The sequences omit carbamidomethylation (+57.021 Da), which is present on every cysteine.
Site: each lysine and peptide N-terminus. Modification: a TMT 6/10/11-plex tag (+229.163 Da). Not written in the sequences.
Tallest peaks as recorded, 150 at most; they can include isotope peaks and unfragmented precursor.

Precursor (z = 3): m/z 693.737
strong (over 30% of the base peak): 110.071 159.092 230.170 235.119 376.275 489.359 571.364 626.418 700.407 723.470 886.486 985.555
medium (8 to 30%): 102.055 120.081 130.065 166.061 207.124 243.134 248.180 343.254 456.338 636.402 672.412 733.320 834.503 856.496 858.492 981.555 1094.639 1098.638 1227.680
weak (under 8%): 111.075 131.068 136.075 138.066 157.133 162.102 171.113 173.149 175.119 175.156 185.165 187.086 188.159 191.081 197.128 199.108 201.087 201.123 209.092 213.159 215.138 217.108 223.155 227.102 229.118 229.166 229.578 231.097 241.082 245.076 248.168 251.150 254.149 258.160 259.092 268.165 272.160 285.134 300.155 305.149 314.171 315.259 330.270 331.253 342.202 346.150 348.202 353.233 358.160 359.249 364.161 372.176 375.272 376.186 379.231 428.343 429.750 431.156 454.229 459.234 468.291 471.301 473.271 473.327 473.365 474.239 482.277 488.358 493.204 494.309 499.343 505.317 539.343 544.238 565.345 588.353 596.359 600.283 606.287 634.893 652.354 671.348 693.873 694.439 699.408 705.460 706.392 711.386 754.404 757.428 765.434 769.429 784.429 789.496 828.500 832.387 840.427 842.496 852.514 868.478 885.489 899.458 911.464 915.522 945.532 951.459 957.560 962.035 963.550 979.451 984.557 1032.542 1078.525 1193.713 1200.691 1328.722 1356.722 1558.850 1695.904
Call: LLDEWVLEEPHLK
Estimated confidence: 99%
Runners-up: -
Mods: only the fixed ones
Chemical formula: C92[13C]8H157N19[15N]2O26
Calculated monoisotopic mass: 2078.1818 Da
Bond coverage: 12 of 12
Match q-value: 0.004
Neutral mass: 2078.189 Da
Cleavage: one end was not made by the enzyme
Stretches of unproven order: none
Peak identities: imm. E = 102.06 | imm. H = 110.07 | imm. H M+1 = 111.08 | imm. W = 159.09 | internal VL-CO = 185.17 | internal EP-CO = 199.11 | internal LD-CO = 201.12 | internal PH-CO = 207.12 | internal EP-H2O = 209.09 | internal VL = 213.16 | internal LE-CO = 215.14 | internal HL-CO = 223.16 | internal EP = 227.10 | internal LD = 229.12 | whole tag = 230.17 | internal EE-CO = 231.10 | internal PH = 235.12 | internal EE-H2O = 241.08 | internal LE = 243.13 | internal DE = 245.08 | internal HL = 251.15 | internal EE = 259.09 | a1+ = 315.26 | internal VLE = 342.20 | b1+ = 343.25 | internal EPH-H2O = 346.15 | internal PHL = 348.20 | internal LDE = 358.16 | y1-NH3+ = 359.25 | internal EPH = 364.16 | internal LEE = 372.18 | y1+ = 376.28 | a2+ = 428.34 | internal DEW = 431.16 | b2+ = 456.34 | y6-H2O++ = 482.28 | y2+ = 489.36 | internal EEPH = 493.20 | internal LDEW = 544.24 | b3+ = 571.36 | y8-H2O++ = 588.35 | y3+ = 626.42 | a4+ = 672.41 | b4+ = 700.41 | y4-H2O+ = 705.46 | y4+ = 723.47 | y5-H2O+ = 834.50 | y5+ = 852.51 | a5+ = 858.49 | b5-H2O+ = 868.48 | b5+ = 886.49 | a6+ = 957.56 | y6-H2O+ = 963.55 | y6+ = 981.56 | b6+ = 985.56 | y7+ = 1094.64 | b7+ = 1098.64 | y8+ = 1193.71 | b8+ = 1227.68 | a9+ = 1328.72 | b9+ = 1356.72

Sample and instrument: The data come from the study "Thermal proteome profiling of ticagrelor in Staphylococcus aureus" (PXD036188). The sample under study is from Staphylococcus aureus. Sample conditions: tmt mix: ticagrelor doses and temperatures (2D thermal proteome profiling). The proteins were cleaved with trypsin. The experiment used Q Exactive as its mass spectrometer.